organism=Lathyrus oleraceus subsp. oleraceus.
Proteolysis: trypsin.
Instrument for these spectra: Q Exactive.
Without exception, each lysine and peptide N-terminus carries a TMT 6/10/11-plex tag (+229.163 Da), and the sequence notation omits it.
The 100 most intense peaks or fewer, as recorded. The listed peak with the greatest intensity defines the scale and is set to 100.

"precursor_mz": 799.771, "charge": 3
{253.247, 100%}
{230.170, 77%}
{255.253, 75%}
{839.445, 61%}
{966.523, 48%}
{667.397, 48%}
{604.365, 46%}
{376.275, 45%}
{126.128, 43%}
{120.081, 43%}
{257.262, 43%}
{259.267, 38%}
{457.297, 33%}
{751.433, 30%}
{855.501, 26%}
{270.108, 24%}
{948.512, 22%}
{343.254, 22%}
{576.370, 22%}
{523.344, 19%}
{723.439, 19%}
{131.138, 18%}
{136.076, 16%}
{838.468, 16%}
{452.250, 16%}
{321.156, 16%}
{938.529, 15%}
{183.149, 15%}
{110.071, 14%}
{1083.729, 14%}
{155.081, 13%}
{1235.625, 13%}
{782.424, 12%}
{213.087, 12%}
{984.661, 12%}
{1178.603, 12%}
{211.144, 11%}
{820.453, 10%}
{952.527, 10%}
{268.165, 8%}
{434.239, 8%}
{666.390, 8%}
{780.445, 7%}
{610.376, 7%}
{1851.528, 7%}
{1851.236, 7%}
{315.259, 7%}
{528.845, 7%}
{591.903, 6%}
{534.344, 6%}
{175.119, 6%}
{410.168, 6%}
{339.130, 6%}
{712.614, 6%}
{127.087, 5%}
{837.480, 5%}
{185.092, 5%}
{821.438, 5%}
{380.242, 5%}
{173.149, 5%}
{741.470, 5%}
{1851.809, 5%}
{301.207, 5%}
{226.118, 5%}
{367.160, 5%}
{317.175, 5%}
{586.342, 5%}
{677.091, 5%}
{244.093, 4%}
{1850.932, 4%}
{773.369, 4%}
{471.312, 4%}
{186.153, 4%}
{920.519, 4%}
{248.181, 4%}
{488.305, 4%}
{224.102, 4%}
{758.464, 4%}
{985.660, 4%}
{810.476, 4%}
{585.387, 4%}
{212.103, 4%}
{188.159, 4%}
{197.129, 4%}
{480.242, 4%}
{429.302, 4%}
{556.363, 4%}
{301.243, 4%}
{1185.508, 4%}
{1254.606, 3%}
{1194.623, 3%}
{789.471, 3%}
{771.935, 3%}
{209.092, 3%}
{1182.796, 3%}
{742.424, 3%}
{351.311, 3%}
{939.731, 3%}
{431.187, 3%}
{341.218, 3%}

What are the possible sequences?
LNFFSQPDGPLIGN[+0.9840]GSFK
Chance of being right: 99%

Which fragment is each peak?
376.275  y1
523.344  y2
610.376  y3
667.397  y4
782.424  y5
839.445  y6
952.527  y7
343.254  b1
457.297  b2
604.365  b3
751.433  b4
838.468  b5
966.523  b6
1178.603  b8
1235.625  b9
820.453  b5-H2O
821.438  b5-NH3
948.512  b6-H2O
315.259  a1
429.302  a2
576.370  a3
723.439  a4
938.529  a6
268.165  internal GPL
270.108  internal PDG
367.160  internal PDGP
480.242  internal PDGPL
120.081  imm(F)
230.170  whole tag
126.128  reporter ion
131.138  reporter ion

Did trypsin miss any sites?
No, none.

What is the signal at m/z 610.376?
m/z 610.376: y3, the last 3 residues (SFK), charge 1+.

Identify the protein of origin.
tripeptidyl-peptidase II (KIW84_012936, A0A9D5BIU3, Pisum sativum), residues 988 to 1005.